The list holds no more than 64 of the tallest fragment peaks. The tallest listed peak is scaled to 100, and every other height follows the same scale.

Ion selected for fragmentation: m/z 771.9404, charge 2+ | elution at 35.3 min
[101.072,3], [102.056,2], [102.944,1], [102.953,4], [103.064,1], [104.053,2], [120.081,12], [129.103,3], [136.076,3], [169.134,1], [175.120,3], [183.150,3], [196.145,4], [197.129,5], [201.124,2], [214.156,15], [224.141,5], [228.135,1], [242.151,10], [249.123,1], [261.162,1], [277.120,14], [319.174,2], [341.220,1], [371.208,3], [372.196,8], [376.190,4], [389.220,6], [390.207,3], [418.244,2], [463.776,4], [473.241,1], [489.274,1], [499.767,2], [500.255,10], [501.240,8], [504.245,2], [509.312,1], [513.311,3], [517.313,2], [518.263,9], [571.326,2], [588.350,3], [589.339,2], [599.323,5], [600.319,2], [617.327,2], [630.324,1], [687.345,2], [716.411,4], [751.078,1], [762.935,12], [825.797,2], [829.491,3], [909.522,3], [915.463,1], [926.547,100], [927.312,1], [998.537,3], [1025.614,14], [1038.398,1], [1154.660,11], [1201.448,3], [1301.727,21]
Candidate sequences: {"QLFEVPIQAVVGSR": "99%"}
Calculated monoisotopic mass: 1541.8566 Da
Precursor error: +6.3 ppm
Intensity explained: 87%
Bonds covered: 11 of 13
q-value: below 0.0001
Source protein: Elongation factor 4 (lepA, A0A8S0XA00)
Protein positions: 527-540
Observed mass: 1541.866 Da
Order taken from the database: Q1-L2, G12-S13
Peak assignments: {"101.072": "a1", "102.056": "imm E", "120.081": "imm F", "169.134": "int. VP-CO", "175.120": "y1", "197.129": "int. VP", "214.156": "a2", "224.141": "b2-H2O", "242.151": "b2", "249.123": "int. FE-CO", "261.162": "int. LF", "277.120": "int. FE", "319.174": "y3", "371.208": "b3-H2O", "372.196": "b3-NH3", "376.190": "int. FEV", "389.220": "b3", "390.207": "int. LFE", "418.244": "y4", "463.776": "y9(2+)", "473.241": "int. FEVP", "489.274": "int. LFEV", "500.255": "b4-H2O", "501.240": "b4-NH3", "509.312": "int. PIQAV", "513.311": "y10(2+)", "517.313": "y5", "518.263": "b4", "571.326": "y6-NH3", "588.350": "y6", "589.339": "a5", "599.323": "b5-H2O", "617.327": "b5", "716.411": "y7", "762.935": "precursor-H2O(2+)", "829.491": "y8", "909.522": "y9-NH3", "926.547": "y9", "1025.614": "y10", "1154.660": "y11", "1301.727": "y12"}
Likely interfering peptide: AVAVSDIPAEEMALDIGPASAER, 3+, precursor 771.39. Ions: b4 341.220, y6 630.324, y7 687.345, y9 915.463

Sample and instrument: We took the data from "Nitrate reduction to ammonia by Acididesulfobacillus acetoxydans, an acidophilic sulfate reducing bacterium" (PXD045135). Origin (species): Acididesulfobacillus acetoxydans. Experimental condition: strain: DSM 29876; material: cells; medium: anoxic basal medium with glycerol and yeast extract; time: mid-exponential phase; treatment: nitrate as electron acceptor (20 mM nitrate). Enzyme used for proteolysis: trypsin. Mass spectrometer Orbitrap Exploris 480, fragmentation HCD.